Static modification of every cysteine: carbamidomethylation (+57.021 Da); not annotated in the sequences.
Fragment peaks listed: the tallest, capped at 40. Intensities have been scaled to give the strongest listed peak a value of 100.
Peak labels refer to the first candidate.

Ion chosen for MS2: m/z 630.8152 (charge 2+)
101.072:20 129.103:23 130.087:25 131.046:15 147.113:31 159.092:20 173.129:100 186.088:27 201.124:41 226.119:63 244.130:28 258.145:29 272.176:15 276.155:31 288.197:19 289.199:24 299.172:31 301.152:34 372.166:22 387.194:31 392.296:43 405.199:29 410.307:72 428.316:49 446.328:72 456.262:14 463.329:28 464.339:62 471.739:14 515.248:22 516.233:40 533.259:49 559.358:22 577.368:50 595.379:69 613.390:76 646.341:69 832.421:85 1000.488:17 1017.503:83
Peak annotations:
147.113 → y1+
276.155 → y2+
405.199 → y3+
533.259 → y4+
646.341 → y5+
832.421 → y6+
1017.503 → y8+
131.046 → b1+
244.130 → b2+
301.152 → b3+
129.103 → y1-H2O+
130.087 → y1-NH3+
258.145 → y2-H2O+
515.248 → y4-H2O+
516.233 → y4-NH3+
471.739 → y7-H2O++
226.119 → b2-H2O+
186.088 → int. GQ
299.172 → int. LGQ
372.166 → int. GQW
101.072 → imm(Q)
159.092 → imm(W)
Peptide call: [+43.0058]-SLGQWLQEEK
ID confidence: near certain
Competing matches: nothing close
Mods: carbamylation on the N-terminus | Elemental formula: C55H85N15O19 | Theoretical neutral mass: 1259.6146 Da | Precursor mass error: +1.0 ppm | Explained intensity: 49% | Cleavages seen: 9 of 9 | Neutral mass: 1259.616 Da | Order not fixed by the main ion series: none

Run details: Sample species: Homo sapiens. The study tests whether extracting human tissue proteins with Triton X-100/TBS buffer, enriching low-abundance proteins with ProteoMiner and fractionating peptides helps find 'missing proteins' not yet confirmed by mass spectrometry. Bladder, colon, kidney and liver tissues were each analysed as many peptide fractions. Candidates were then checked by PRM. Recorded for this sample: material: liver tissue; method: LC-MS/MS, Q Exactive HF. Digestion protease: trypsin. Fragmentation used: HCD.